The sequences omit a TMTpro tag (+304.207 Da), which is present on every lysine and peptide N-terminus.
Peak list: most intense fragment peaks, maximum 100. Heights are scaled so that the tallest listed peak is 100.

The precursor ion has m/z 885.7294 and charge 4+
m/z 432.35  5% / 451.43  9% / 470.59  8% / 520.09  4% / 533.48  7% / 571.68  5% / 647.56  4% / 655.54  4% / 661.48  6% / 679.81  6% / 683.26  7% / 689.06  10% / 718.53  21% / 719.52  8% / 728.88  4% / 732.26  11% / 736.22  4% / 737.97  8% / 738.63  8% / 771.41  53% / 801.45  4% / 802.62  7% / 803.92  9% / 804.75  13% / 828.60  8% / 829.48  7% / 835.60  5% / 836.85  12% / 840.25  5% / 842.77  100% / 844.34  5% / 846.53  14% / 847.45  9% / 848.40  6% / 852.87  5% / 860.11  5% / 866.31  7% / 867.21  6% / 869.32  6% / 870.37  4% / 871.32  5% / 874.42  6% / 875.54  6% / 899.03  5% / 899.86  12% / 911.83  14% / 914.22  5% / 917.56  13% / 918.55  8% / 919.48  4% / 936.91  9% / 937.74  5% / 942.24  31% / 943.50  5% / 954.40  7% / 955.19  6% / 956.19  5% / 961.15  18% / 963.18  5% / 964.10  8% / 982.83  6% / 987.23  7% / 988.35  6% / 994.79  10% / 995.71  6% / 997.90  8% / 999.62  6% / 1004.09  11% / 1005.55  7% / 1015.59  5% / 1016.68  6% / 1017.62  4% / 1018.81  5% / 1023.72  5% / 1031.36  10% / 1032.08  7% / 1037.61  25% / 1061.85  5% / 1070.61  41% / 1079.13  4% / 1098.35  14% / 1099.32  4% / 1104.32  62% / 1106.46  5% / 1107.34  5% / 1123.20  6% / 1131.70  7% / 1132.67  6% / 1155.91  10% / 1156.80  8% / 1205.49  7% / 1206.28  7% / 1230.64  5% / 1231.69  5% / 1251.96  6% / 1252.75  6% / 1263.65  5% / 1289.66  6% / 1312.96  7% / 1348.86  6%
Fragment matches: 432.35 (y4) | 661.48 (y6) | 718.53 (y7) | 846.53 (y8) | 917.56 (y9) | 1016.68 (y10) | 1131.70 (y11) | 1230.64 (y12) | 533.48 (b2) | 802.62 (b5) | 771.41 (b12++) | 689.06 (b17+++) | 1155.91 (b19++) | 803.92 (b20+++) | 828.60 (b13++ or y8-H2O) | 719.52 (y7 isotope) | 847.45 (y8 isotope) | 918.55 (y9 isotope) | 1017.62 (y10 isotope) | 1132.67 (y11 isotope)
Putative IDs:
#1 IDLGVHVDGFIANVAHTFVVDVAQGTQVTGR (confidence 99%)
Intensity explained: 22% | Cleavages seen: 12 of 30 | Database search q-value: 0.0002 | Neutral mass: 3538.888 Da | Order not shown by the fragments: I1-D2, L3-V5, H6-A12, N13-T17, F18-V19, T26-Q27, V28-R31

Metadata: The sample was sourced from Homo sapiens. Sample conditions: strain: HEK293T; material: cultured cells; extract: AHA-labelled newly synthesized proteins, streptavidin enrichment. The protein sample was treated with trypsin for digestion. Note that the data were acquired on Orbitrap Fusion Lumos with CID fragmentation. Low-resolution MS/MS; allow 0.5 m/z on fragment masses.